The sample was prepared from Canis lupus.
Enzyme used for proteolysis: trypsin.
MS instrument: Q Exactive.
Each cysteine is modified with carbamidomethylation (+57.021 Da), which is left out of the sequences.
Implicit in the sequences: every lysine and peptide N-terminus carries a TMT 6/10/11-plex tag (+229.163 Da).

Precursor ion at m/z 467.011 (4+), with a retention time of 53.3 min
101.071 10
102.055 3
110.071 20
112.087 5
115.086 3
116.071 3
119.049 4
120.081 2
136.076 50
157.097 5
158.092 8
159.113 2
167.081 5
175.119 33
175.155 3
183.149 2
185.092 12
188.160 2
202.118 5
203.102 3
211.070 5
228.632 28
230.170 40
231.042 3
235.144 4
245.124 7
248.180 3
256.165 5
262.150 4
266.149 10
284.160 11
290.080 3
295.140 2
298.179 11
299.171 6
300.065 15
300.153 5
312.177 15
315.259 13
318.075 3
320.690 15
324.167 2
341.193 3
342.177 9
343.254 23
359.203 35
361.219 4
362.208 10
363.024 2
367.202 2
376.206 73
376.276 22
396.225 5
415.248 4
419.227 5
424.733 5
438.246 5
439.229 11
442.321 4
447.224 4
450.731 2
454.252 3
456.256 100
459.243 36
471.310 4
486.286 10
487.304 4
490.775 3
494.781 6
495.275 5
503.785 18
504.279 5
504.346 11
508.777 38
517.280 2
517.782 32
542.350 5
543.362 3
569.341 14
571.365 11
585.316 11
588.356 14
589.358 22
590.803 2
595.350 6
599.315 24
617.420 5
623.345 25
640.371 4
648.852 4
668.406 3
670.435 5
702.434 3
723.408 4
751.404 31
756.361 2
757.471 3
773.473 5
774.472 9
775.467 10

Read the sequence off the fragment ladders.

The uncharged mass of the precursor at m/z 467.011 (4+) is 1864.015 Da.

y series from the C-terminal end, starting value H2O + H+ (19.018):
y1 175.119: +156.101 = R
y2 262.150: +87.031 = S
y3 359.203: +97.053 = P
y4 456.256: +97.053 = P
y5 569.341: +113.085 = L/I
y6 668.406: +99.065 = V
Last y ion to whole peptide (MH+): 1196.62 = an unresolved gap

In the b series, reading runs from the N-terminus and begins at a proton (1.007):
b2 415.248: +414.241 = a gap consistent with A + N, or G + Q, after taking off the terminal +229.16
b3 486.286: +71.038 = A
b4 623.345: +137.059 = H
b5 751.404: +128.059 = Q

Joining the ladders at b 751.404 and y 668.406: 446.22 = an unresolved gap

Together the steps give [414.241]AHQ[446.22]VLPPSR, with each open stretch written as its mass. Each L may be isoleucine.

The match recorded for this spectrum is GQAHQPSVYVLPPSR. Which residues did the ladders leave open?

414.241 Da is [TMT6plex]-GQ, whose residues add up to 414.243.
446.22 Da is PSVY, whose residues add up to 446.217.
Whole peptide: calculated 1864.016 Da, measured 1864.015.

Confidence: 0.99
Fragment assignments: 101.07: imm(Q); 110.07: imm(H); 112.09: imm(R-NH3); 136.08: imm(Y); 157.10: int(PS-CO); 158.09: y_1-NH3; 167.08: int(PS-H2O); 175.12: y_1; 185.09: int(PS); 228.63: y_4²⁺; 230.17: tag ion; 245.12: y_2-NH3; 262.15: y_2; 266.15: int(PSV-H2O); 284.16: int(PSV); 312.18: b_4²⁺; 341.19: y_3-H2O; 342.18: y_3-NH3; 359.20: y_3; 362.21: int(VYV); 367.20: b_5-H2O²⁺; 376.21: b_5²⁺; 415.25: b_2; 424.73: b_6²⁺; 438.25: y_4-H2O; 439.23: y_4-NH3; 447.22: int(PSVY); 456.26: y_4; 459.24: b_7-H2O²⁺; 486.29: b_3; 508.78: b_8-H2O²⁺; 517.78: b_8²⁺; 569.34: y_5; 590.80: b_9-NH3²⁺; 595.35: a_4; 599.32: b_9²⁺; 623.35: b_4; 648.85: b_10²⁺; 668.41: y_6; 723.41: a_5; 751.40: b_5